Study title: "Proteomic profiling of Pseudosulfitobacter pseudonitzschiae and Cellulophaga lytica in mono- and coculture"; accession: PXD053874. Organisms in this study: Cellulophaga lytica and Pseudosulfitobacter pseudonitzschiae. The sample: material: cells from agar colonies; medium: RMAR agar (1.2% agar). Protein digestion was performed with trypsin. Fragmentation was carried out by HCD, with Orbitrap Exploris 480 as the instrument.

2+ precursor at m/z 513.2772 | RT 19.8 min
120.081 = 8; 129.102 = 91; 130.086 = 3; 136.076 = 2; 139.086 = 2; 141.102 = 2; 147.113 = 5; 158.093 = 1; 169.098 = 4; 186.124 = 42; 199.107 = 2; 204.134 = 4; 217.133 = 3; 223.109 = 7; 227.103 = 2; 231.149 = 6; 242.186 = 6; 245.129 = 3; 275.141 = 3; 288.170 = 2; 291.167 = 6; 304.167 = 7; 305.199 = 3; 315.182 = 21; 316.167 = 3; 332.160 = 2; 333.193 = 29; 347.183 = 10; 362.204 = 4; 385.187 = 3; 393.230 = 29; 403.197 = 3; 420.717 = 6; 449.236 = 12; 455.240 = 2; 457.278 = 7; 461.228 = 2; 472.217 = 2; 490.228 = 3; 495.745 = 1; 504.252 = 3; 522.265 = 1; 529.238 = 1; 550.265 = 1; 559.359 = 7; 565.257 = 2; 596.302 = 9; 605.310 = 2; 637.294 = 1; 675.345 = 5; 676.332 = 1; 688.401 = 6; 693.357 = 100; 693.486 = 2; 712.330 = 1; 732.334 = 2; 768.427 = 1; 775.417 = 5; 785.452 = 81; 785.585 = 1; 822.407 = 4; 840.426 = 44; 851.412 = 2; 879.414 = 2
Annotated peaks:
ion	m/z
y1 +K	147.113
y2 +G	204.134
y3 +S	291.167
y4 +A	362.204
y5 +S	449.236
y6 +F	596.302
y7 +P	693.357
y7^2	347.183
y8 +F	840.426
y8^2	420.717
b2 +GK	186.124
b3 +F	333.193
y1-H2O	129.102
y1-NH3	130.086
y7-H2O	675.345
y7-NH3	676.332
b2-NH3	169.098
b3-H2O	315.182
b3-NH3	316.167
b8-NH3^2	403.197
a3	305.199
internal-FP-CO	217.133
internal-FP	245.129
internal-PFS	332.160
internal-PFSAS	490.228
immonium F	120.081
What it could be:
1. GKFPFSASGK	secure
Modifications: none; Intensity explained: 66%; Backbone bonds with an ion: 8 of 9; From protein: Dihydrolipoyl dehydrogenase (Celly_0193, F0RGK3); Residues: 374-383; Taxon: Cellulophaga lytica; Neutral mass: 1024.540 Da; Termini: one end was not made by the enzyme; Stretches of unproven order: G1-K2